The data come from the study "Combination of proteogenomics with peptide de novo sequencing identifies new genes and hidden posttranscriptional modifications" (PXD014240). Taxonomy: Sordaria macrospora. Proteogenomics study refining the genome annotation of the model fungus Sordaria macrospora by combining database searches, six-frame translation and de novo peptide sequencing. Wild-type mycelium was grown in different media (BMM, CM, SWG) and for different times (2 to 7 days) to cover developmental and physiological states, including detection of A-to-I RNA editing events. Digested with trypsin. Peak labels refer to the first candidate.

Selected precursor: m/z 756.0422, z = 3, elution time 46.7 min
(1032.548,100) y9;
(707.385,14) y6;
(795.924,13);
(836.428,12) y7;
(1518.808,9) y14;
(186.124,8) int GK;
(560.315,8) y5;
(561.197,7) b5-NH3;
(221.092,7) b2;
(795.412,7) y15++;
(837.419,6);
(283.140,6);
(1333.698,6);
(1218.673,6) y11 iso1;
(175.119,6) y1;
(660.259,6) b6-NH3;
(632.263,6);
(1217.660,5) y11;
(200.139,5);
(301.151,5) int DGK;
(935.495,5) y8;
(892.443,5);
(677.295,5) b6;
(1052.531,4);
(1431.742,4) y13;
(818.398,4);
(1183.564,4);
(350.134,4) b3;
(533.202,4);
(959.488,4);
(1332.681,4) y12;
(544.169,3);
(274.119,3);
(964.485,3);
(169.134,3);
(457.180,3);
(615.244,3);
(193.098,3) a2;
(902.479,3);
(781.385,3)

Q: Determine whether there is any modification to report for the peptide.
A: No modifications to list.

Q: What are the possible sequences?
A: YGENNVASVDGKPVEFGSLQR
Match confidence: 99%

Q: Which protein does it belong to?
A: Alkaline phosphatase (SMACR_03596, A0A8S9A3T7), residues 588 to 608.

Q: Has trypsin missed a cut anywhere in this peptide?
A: No.

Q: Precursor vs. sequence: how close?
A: The calculated m/z equals 756.0415; accordingly, the error equals +1.0 ppm.